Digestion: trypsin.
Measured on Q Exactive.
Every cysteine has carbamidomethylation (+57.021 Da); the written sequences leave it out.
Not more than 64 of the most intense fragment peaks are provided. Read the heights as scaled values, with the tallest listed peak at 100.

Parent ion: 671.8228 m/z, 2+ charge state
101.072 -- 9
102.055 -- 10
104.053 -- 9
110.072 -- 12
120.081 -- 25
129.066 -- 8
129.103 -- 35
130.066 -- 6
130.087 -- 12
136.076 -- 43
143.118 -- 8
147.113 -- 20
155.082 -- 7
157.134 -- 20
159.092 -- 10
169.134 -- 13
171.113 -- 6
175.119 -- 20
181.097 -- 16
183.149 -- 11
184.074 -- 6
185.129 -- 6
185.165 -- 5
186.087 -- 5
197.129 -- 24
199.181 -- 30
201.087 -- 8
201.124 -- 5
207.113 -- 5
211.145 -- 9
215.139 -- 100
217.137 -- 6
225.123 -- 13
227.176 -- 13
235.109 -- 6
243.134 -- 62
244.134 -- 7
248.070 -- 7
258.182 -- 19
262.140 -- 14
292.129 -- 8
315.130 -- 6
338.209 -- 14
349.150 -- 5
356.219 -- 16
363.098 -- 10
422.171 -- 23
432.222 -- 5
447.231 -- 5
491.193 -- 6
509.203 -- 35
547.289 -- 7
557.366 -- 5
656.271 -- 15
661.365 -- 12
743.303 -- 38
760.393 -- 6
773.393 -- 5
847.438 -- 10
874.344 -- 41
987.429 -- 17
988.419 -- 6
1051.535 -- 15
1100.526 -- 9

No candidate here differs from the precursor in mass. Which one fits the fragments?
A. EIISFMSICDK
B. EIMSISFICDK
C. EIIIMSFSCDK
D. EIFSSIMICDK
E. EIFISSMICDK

EIIIMSFSCDK, choice C.

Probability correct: 0.99
Identified fragments: y1 at 147.113, y2 at 262.140, y3 at 422.171, y4 at 509.203, y5 at 656.271, y6 at 743.303, y7 at 874.344, y8 at 987.429, b2 at 243.134, b3 at 356.219, y1-H2O at 129.103, y1-NH3 at 130.087, y4-H2O at 491.193, b2-H2O at 225.123, b3-H2O at 338.209, a1 at 102.055, a2 at 215.139, internal II-CO at 199.181, internal SF-CO at 207.113, internal II at 227.176, internal SF at 235.109, internal SC at 248.070, internal SCD at 363.098, M immonium at 104.053, F immonium at 120.081